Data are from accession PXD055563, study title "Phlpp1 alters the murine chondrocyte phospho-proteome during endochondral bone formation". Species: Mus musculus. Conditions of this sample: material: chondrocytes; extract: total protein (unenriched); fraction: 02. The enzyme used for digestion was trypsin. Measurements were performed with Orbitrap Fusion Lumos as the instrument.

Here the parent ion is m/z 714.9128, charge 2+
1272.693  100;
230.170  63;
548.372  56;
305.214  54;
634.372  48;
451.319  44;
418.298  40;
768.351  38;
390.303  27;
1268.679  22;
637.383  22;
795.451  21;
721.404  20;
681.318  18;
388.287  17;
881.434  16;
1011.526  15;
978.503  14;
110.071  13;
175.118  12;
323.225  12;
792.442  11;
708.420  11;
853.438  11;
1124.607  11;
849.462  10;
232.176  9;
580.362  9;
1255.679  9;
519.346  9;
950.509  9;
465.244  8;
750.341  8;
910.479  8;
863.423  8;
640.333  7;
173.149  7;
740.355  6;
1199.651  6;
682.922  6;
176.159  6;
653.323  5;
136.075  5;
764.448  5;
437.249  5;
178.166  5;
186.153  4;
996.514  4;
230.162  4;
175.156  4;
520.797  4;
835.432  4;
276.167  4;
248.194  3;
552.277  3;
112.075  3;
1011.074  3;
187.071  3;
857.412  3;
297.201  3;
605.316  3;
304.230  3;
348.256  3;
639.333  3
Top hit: [TMTpro]-LTDSAGEK[TMTpro]
Confidence: 99%
Formula: C49[13C]14H107N11[15N]4O21; Precursor error: -0.5 ppm; Share of listed intensity explained: 41%; Cleavages seen: 7 of 7; Protein: UBX domain-containing protein 6 (Ubxn6, Q99PL6); Order not shown by the fragments: none
Peaks accounted for: intact tag = 305.214 | b3 = 634.372 | y1 = 451.319 | b1 = 418.298 | a1 = 390.303 | y3 = 637.383 | y5 = 795.451 | b4 = 721.404 | y7 = 1011.526 | b7 = 978.503 | b5 = 792.442 | y4 = 708.420 | b6 = 849.462 | y2 = 580.362 | b2 = 519.346 | a7 = 950.509 | y6 = 910.479 | a5 = 764.448